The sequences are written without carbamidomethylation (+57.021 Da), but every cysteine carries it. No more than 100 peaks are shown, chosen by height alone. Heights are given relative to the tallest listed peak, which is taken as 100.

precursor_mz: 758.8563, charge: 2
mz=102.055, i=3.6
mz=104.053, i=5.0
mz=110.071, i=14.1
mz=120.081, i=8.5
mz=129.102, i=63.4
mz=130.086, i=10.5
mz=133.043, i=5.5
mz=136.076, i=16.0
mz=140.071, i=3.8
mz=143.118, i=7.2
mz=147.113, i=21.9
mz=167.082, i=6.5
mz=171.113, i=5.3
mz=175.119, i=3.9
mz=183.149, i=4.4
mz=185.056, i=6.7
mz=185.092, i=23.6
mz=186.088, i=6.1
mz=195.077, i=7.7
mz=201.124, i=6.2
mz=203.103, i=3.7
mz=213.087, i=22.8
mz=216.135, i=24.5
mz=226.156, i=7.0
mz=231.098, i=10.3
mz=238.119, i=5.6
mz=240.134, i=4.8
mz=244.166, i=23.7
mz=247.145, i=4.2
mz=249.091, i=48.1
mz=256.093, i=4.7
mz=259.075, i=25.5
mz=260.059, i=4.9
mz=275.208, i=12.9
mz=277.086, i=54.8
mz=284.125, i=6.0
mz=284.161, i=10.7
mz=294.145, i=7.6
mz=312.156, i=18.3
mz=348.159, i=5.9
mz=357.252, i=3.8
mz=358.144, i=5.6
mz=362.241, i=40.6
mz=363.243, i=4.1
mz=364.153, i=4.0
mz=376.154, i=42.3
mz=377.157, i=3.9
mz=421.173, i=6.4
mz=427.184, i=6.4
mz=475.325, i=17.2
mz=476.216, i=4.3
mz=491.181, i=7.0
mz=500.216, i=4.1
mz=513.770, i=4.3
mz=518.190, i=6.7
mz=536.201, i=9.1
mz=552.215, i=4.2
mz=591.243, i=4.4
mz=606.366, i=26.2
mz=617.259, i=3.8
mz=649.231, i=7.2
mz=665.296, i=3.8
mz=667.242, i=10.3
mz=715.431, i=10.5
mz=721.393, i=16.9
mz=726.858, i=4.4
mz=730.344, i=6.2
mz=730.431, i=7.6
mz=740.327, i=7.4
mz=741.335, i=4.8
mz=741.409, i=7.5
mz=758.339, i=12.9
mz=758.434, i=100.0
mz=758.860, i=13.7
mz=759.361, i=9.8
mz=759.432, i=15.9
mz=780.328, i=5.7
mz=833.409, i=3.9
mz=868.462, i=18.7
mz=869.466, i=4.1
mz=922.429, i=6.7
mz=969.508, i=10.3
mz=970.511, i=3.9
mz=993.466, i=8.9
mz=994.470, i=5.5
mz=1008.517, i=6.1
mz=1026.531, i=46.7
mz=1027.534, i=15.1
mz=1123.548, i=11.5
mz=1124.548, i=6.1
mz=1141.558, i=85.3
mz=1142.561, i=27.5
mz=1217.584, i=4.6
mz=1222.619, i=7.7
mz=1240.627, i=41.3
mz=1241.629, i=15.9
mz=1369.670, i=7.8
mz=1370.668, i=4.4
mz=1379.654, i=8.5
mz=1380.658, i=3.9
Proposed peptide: M(ox)EVDGTFDMISKK
Certainty: 99%
PTMs: oxidation on M1 | Molecular formula: C64H105N15O23S2 | Precursor mass error: +2.1 ppm | Backbone bonds with an ion: 12 of 12
Peak assignments:
E immonium	102.055
M immonium	104.053
F immonium	120.081
y1-18	129.102
y1-17	130.086
y1	147.113
int IS	201.124
b2-64	213.087
int SK	216.135
a2	249.091
b2-18	259.075
y2	275.208
b2	277.086
b3-64	312.156
a3	348.159
b3-18	358.144
y3	362.241
y3 iso1	363.243
int TFD	364.153
b3	376.154
b3 iso1	377.157
int DGTF	421.173
b4-64	427.184
y4	475.325
b4	491.181
y9^2+	513.770
y5	606.366
y6	721.393
precursor-64^2+	726.858
precursor^2+	758.860
precursor^2+ iso1	759.361
y7	868.462
y7 iso1	869.466
y8	969.508
y8 iso1	970.511
y9-18	1008.517
y9	1026.531
y9 iso1	1027.534
y10-18	1123.548
y10-18 iso1	1124.548
y10	1141.558
y10 iso1	1142.561
y11-18	1222.619
y11	1240.627
y11 iso1	1241.629
y12	1369.670
y12 iso1	1370.668

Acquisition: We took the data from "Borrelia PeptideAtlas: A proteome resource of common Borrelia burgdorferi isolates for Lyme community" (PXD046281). The sample is from Borreliella burgdorferi. Recorded for this sample: run type: fraction series; strain: B31-5A4; extract: total proteome, high pH reversed-phase fractionation; fraction: fraction 11.